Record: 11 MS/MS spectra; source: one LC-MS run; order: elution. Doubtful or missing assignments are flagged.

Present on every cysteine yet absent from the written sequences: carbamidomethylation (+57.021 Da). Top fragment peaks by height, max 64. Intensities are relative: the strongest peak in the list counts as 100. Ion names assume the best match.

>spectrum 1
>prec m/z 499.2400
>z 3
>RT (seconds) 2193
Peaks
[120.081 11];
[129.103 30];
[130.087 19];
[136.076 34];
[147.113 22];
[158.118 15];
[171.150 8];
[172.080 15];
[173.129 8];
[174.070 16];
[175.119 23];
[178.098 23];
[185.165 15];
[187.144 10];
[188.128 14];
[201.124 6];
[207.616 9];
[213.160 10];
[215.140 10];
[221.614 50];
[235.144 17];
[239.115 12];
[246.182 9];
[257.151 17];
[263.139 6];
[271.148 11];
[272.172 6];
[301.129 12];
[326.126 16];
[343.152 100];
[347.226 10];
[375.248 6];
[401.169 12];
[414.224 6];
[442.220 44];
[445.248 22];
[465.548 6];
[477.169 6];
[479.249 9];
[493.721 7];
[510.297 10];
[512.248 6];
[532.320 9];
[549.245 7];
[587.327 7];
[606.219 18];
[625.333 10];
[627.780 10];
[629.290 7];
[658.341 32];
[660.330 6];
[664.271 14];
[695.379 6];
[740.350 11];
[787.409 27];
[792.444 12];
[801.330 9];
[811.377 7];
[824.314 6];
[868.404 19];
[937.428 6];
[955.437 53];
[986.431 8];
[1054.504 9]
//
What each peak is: y9 at 955.437, imm Y at 136.076, y1-H2O at 129.103, y1 at 147.113, y1-NH3 at 130.087, y8 at 868.404, y6 at 740.350, y4 at 510.297, y3 at 347.226, y2 at 246.182, y10 at 1054.504, b9 at 986.431, y7 at 811.377, b9^2 at 493.721, y9-H2O at 937.428
Interpretation: (ac)-YHVVSGADDYTVK
Probability: 99%
Molecular formula: C67H98N16O23
Backbone bonds with an ion: 9 of 12

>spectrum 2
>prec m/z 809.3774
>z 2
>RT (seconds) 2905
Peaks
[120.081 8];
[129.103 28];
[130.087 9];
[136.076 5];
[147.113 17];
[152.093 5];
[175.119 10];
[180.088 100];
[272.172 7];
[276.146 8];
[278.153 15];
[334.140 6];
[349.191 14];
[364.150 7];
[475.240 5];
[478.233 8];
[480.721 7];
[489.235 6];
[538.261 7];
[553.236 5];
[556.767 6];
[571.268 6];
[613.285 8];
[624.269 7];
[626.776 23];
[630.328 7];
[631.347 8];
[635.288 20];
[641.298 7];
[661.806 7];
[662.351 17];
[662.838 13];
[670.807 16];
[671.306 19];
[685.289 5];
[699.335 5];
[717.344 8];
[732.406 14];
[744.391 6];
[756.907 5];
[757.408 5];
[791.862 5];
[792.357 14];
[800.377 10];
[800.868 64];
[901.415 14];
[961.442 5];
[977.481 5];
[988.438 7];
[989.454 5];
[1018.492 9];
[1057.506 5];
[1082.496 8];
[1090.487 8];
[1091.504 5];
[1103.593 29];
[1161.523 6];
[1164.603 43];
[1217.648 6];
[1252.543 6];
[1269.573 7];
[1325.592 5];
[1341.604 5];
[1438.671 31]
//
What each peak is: p-NH3^2 at 800.868, y12 at 1438.671, y1-H2O at 129.103, b10^2 at 635.288, b11^2 iso1 at 671.306, y1 at 147.113, b11^2 at 670.807, y2 at 278.153, y7 at 901.415, y3 at 349.191, p-H2O^2 at 800.377, y1-NH3 at 130.087, b6 at 717.344, y4 at 478.233, y8 at 988.438, y5-NH3 at 624.269, b11-H2O^2 at 661.806, internal-YEA at 364.150, y5 at 641.298, b10 at 1269.573, b8^2 at 489.235, y11 at 1325.592, imm Y at 136.076, b6-H2O at 699.335
Interpretation: (ac)-HLAEHSPYYEAMK
Probability: 90%
Molecular formula: C73H104N18O22S
Backbone bonds with an ion: 9 of 12

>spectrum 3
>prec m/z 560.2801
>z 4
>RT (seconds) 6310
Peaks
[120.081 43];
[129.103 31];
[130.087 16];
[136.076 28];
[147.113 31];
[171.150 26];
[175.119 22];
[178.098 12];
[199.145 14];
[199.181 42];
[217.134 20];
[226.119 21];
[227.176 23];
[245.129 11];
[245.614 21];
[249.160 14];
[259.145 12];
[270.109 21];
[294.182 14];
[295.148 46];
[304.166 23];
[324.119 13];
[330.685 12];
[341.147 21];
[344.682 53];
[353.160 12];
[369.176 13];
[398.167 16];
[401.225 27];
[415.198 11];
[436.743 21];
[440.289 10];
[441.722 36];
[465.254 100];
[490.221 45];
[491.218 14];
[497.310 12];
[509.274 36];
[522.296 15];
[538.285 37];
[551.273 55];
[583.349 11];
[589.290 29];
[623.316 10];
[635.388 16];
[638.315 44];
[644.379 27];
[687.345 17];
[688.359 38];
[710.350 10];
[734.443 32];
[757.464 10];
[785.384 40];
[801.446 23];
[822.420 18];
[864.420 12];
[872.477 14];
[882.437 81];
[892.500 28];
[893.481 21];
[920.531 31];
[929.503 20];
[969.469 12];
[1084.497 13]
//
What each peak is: y8 at 882.437, y6 at 638.315, imm F at 120.081, y7 at 785.384, y8^2 at 441.722, y5 at 509.274, y1 at 147.113, y1-H2O at 129.103, imm Y at 136.076, internal-AGP at 226.119, internal-PQD at 341.147, y1-NH3 at 130.087, internal-GPQD at 398.167, y2 at 294.182, b7 at 872.477, y10 at 1084.497, y9 at 969.469, y8-H2O at 864.420
Interpretation: (ac)-YFHVVIAGPQDSPFEGGTFK
Probability: 90%
Molecular formula: C106H148N24O30
Backbone bonds with an ion: 9 of 19

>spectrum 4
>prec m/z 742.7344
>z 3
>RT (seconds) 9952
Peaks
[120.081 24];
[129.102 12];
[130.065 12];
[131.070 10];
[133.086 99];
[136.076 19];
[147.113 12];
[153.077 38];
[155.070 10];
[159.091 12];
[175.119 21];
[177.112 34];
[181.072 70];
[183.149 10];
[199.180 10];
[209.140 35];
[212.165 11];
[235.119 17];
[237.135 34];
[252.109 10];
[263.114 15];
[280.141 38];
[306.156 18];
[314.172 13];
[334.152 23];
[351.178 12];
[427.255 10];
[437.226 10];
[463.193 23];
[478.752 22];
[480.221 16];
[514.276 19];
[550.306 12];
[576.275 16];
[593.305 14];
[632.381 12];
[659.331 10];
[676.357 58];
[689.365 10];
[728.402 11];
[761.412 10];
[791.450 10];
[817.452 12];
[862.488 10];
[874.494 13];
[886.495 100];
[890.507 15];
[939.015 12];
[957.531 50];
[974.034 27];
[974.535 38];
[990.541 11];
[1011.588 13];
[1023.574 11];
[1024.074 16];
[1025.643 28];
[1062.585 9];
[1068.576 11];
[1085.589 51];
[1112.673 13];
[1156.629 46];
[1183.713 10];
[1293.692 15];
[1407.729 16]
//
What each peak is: y7 at 886.495, b1 at 181.072, y5 at 676.357, y9 at 1085.589, y8 at 957.531, y10 at 1156.629, b2 at 280.141, y17^2 iso1 at 974.535, a1 at 153.077, y17^2 at 974.034, imm F at 120.081, y1 at 175.119, y18^2 iso1 at 1024.074, b4 at 480.221, y12 at 1407.729, y11 at 1293.692, b5 at 593.305, internal-AEL at 314.172, b3 at 351.178, imm W at 159.091, y14^2 at 817.452, y18^2 at 1023.574, internal-NH at 252.109, internal-AELL at 427.255, y5-NH3 at 659.331
Interpretation: (carb)-HVAELLINHAQAPIPAWFR
Probability: 99%
Molecular formula: C104H156N30O25
Backbone bonds with an ion: 13 of 18

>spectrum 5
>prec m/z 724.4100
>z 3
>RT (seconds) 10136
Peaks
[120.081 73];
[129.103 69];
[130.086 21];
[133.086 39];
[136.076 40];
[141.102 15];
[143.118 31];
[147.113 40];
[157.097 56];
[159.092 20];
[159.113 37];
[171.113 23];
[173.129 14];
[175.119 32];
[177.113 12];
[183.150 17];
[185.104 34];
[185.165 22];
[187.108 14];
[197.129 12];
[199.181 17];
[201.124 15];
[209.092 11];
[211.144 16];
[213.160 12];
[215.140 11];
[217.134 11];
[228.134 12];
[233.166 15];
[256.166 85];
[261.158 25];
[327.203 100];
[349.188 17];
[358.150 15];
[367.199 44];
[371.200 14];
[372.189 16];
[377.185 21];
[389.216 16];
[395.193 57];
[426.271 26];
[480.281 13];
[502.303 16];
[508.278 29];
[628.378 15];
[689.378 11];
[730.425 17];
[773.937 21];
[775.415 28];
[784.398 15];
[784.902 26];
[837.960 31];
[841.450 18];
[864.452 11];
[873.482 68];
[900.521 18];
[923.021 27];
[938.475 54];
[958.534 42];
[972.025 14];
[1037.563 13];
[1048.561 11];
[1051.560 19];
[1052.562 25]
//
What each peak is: b3 at 327.203, b2 at 256.166, imm F at 120.081, a1 at 129.103, y16^2 at 873.482, b1 at 157.097, y18^2 at 958.534, y1 at 147.113, internal-VA-CO at 143.118, y15^2 at 837.960, y17^2 at 923.021, b4 at 426.271, internal-VA at 171.113, y14^2 at 773.937, y1-NH3 at 130.086, y13^2 at 730.425, internal-PL-CO at 183.150, internal-PL at 211.144, y11^2 at 628.378, internal-SI at 201.124, internal-SI-CO at 173.129, internal-IN at 228.134
Interpretation: (carb)-LVAVAQSGFPLRVESINTVK
Probability: 90%
Molecular formula: C97H163N27O29
Backbone bonds with an ion: 9 of 19

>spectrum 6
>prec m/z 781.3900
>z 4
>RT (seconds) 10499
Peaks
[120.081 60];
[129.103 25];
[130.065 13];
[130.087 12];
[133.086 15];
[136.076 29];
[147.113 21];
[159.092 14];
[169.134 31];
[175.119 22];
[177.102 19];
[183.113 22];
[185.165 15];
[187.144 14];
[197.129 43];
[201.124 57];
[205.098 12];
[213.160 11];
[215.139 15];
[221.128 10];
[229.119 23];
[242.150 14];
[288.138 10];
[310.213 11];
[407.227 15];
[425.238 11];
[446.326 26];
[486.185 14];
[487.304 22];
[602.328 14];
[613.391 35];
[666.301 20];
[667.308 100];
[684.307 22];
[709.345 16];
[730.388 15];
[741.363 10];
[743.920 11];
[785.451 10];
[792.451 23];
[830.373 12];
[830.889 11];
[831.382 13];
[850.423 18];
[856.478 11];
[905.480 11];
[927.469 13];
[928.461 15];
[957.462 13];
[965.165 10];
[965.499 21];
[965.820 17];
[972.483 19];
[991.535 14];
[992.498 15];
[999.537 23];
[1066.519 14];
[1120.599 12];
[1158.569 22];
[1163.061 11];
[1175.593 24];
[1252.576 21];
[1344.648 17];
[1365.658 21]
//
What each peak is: imm F at 120.081, a2 at 201.124, b2 at 229.119, y10 at 1158.569, y5 at 487.304, y1 at 175.119, y26^3 at 965.499, y9 at 972.483, y11 at 1344.648, y7 at 730.388, y16^2 at 928.461, y18^2 at 992.498, y6 at 602.328, internal-ALG at 242.150, imm W at 159.092, b4-H2O at 425.238, y21^2 at 1163.061, y12^2 at 741.363
Interpretation: EVLTLQ(deam)LGHFAGFVGAHWWNQQDAALGR
Probability: 50%
Close rivals: EVLTLQLGHFAGFVGAHWWNQQDAALGR at M+1 (prob. 35%)

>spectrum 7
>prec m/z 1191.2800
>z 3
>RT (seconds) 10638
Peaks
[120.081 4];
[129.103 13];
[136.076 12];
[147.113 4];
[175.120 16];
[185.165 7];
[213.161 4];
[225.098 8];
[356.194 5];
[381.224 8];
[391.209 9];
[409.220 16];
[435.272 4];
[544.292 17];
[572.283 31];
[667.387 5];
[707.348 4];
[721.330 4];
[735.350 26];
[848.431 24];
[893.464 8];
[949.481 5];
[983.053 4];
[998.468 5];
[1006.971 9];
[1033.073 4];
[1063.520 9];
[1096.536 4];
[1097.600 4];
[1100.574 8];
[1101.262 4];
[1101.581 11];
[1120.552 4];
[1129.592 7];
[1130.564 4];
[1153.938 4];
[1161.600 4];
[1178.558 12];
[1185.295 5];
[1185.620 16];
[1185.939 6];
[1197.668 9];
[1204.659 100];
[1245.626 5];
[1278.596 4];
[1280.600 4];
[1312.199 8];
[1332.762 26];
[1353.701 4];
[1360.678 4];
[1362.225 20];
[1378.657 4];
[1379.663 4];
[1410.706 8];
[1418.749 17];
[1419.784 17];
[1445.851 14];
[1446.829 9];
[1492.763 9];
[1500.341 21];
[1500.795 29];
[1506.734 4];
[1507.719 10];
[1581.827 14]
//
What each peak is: y10 at 1204.659, b5 at 572.283, y25^2 at 1500.795, b6 at 735.350, y11 at 1332.762, b7 at 848.431, a5 at 544.292, b4 at 409.220, y1 at 175.120, p-NH3^3 at 1185.620, y12 at 1445.851, b10 at 1178.558, imm Y at 136.076, b13 at 1507.719, b9 at 1063.520, y20^2 at 1197.668, b4-H2O at 391.209, internal-SH at 225.098, a4 at 381.224, y22^2 at 1312.199, y7 at 893.464, b8 at 949.481, internal-NQL at 356.194, b17-H2O^2 at 998.468, p-H2O^3 at 1185.295, b12 iso1 at 1379.663, b12 at 1378.657, b12-H2O at 1360.678, y23-H2O^2 at 1353.701, y3 at 435.272, y17^2 at 1033.073, imm F at 120.081, y18^2 at 1097.600, b19^2 at 1120.552
Interpretation: IASHYYITNDTVQ(deam)TYNQLLKPTLSEIELFR
Probability: 45%
Close rivals: IASHYYITNDTVQTYNQLLKPTLSEIELFR at M+1 (prob. 20%); IASHYYITNDTVQTYN(deam)QLLKPTLSEIELFR (prob. 15%); IASHYYITNDTVQTYNQ(deam)LLKPTLSEIELFR (prob. 10%)

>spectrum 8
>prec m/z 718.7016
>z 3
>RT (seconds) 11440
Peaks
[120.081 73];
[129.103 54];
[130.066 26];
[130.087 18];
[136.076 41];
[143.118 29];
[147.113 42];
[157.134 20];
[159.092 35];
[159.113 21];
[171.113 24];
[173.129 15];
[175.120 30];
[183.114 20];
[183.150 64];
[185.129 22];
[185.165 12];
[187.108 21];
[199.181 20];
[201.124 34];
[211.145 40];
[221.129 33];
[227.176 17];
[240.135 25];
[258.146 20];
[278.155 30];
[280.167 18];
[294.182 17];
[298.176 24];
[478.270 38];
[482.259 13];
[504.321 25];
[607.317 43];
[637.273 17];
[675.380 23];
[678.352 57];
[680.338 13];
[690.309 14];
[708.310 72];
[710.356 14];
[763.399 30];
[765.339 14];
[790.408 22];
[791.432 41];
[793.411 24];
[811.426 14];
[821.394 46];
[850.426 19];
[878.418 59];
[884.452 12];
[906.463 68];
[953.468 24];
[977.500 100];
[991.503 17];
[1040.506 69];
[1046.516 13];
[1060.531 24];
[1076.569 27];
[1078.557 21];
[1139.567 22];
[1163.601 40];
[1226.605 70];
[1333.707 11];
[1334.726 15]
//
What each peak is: y9 at 977.500, y8 at 906.463, y6 at 678.352, y1-H2O at 129.103, b7 at 821.394, y5 at 607.317, y1 at 147.113, y7 at 791.432, imm Y at 136.076, y11 at 1163.601, y4 at 478.270, imm W at 159.092, internal-LS at 201.124, y2 at 278.155, internal-IG-CO at 143.118, y10 at 1076.569, internal-GLS-H2O at 240.135, internal-IG at 171.113, internal-AI at 185.129, internal-SV at 187.108, internal-SV-CO at 159.113, internal-GLS at 258.146, internal-LS-H2O at 183.114, internal-AI-CO at 157.134, y1-NH3 at 130.087, internal-LS-CO at 173.129, y13 at 1333.707
Interpretation: (ac)-GYTSWAIGLSVADLAESIMK
Probability: 90%
Molecular formula: C97H152N22O31S
Backbone bonds with an ion: 11 of 19

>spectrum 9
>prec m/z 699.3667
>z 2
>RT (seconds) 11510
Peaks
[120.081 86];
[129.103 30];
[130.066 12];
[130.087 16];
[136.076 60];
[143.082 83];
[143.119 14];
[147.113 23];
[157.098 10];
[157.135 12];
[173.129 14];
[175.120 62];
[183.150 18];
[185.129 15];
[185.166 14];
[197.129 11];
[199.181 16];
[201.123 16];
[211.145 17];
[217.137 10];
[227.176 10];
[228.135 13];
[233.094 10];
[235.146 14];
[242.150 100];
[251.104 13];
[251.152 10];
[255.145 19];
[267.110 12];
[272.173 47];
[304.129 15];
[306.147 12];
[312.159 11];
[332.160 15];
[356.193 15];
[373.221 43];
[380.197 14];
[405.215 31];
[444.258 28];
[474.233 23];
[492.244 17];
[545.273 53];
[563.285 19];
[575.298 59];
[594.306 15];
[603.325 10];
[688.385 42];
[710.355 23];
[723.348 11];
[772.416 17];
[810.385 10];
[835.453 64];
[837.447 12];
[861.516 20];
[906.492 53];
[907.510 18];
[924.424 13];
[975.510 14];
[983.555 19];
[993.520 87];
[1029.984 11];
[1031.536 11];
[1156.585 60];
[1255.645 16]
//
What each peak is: b2 at 242.150, y9 at 993.520, imm F at 120.081, b1 at 143.082, y7 at 835.453, y1 at 175.120, y10 at 1156.585, imm Y at 136.076, y5 at 575.298, y8 at 906.492, b5-H2O at 545.273, y2 at 272.173, y3 at 373.221, y6 at 688.385, b3 at 405.215, y4 at 444.258, b6 at 710.355, b4-H2O at 474.233, b5 at 563.285, y2-NH3 at 255.145, b4 at 492.244, y11 at 1255.645, y3-NH3 at 356.193, y9-H2O at 975.510, internal-YS at 251.104, internal-SAF at 306.147, internal-YS-H2O at 233.094
Interpretation: (carb)-VVYSAFLMATPR
Probability: 99%
Molecular formula: C64H100N16O17S
Backbone bonds with an ion: 11 of 11

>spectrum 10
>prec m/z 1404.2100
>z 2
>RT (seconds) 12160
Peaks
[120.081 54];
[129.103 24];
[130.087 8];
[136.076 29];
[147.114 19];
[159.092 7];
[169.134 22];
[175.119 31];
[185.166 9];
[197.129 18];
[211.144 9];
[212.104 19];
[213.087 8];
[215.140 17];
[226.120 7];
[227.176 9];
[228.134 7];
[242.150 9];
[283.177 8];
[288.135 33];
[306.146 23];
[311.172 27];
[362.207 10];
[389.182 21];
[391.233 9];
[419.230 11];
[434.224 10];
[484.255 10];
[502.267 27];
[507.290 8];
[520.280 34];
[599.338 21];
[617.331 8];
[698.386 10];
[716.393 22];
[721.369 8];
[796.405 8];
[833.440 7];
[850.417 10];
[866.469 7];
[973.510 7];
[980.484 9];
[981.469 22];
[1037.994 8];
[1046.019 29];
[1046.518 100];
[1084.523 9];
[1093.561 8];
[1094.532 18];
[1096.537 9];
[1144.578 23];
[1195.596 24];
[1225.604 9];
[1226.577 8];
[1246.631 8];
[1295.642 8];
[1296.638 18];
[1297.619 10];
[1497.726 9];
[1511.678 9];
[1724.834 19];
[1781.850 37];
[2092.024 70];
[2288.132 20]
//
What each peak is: y21^2 at 1046.518, y21 at 2092.024, imm F at 120.081, y17 at 1781.850, b5 at 520.280, b3-H2O at 288.135, b5-H2O at 502.267, internal-VPGG at 311.172, y1-H2O at 129.103, y23^2 at 1144.578, b3 at 306.146, internal-PV-CO at 169.134, y9 at 981.469, b7 at 716.393, y23 at 2288.132, y16 at 1724.834, y1 at 147.114, internal-PGG at 212.104, internal-PV at 197.129, y12 at 1296.638, y10 at 1094.532, internal-IT at 215.140, b4 at 419.230, b7-H2O at 698.386, internal-FIT at 362.207, y8 at 850.417, y4 at 434.224, a4 at 391.233, y11 at 1225.604, y1-NH3 at 130.087, y21-NH3^2 at 1037.994, b6 at 617.331, y7 at 721.369
Interpretation: ASFITPVPGGVGPMTVAMLMQ(deam)STVESAK
Probability: 99%
Molecular formula: C123H203N29O39S3
Backbone bonds with an ion: 15 of 27

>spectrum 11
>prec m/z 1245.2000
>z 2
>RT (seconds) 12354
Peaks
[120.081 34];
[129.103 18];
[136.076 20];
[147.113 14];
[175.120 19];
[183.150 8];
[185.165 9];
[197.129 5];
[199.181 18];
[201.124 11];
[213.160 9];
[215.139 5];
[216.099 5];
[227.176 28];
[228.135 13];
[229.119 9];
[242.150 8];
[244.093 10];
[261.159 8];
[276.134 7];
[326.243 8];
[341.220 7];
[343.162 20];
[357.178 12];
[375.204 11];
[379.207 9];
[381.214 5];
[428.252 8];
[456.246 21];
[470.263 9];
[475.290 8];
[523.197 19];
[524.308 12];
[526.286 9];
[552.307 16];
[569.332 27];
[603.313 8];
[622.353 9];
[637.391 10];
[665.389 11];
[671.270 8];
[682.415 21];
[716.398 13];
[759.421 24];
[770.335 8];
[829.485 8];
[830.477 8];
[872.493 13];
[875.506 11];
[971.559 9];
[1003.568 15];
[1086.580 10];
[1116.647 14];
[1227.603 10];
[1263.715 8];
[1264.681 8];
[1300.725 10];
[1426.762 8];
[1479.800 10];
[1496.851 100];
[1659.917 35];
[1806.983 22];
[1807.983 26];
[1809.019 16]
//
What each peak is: y13 at 1496.851, y14 at 1659.917, imm F at 120.081, b2 at 227.176, b5 at 569.332, y15 iso1 at 1807.983, y6 at 759.421, y15 at 1806.983, internal-IVEN at 456.246, b6 at 682.415, imm Y at 136.076, internal-VEN at 343.162, a2 at 199.181, y1-H2O at 129.103, b5-NH3 at 552.307, y1 at 147.113, internal-NL at 228.135, y7 at 872.493, internal-ENL at 357.178, internal-VT at 201.124, internal-NLF at 375.204, b6-NH3 at 665.389, y11 at 1300.725, internal-EN at 244.093, y5 at 622.353, internal-IV at 213.160, internal-LHQ at 379.207, internal-IV-CO at 185.165, y8 at 971.559, internal-PVTLD at 526.286, internal-VE at 229.119, b7 at 829.485, internal-LF at 261.159, b3 at 326.243, internal-QI at 242.150, internal-PV at 197.129, y3 at 381.214, internal-TL at 215.139, internal-EN-CO at 216.099
Interpretation: IIVENLFYPVTLDVLHQIFSK at M+1
Probability: 90%
Molecular formula: C120H186N26O31
Backbone bonds with an ion: 13 of 20

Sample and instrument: This sample is of Homo sapiens origin. Method-development study that tests isoelectric focusing of peptides on immobilized pH gradient (IPG) strips as a first fractionation dimension for deep shotgun proteomics of HEK293 cells. Different strip types, strip cutting schemes (e.g. 6 versus 24 pieces), peptide loads (25 µg, 250 µg, 1 mg) and elution steps were compared, with unfractionated digests as reference. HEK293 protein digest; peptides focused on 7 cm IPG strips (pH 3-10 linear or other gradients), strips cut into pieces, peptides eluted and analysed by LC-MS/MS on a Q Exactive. The proteins were cleaved with trypsin. Fragmentation | HCD.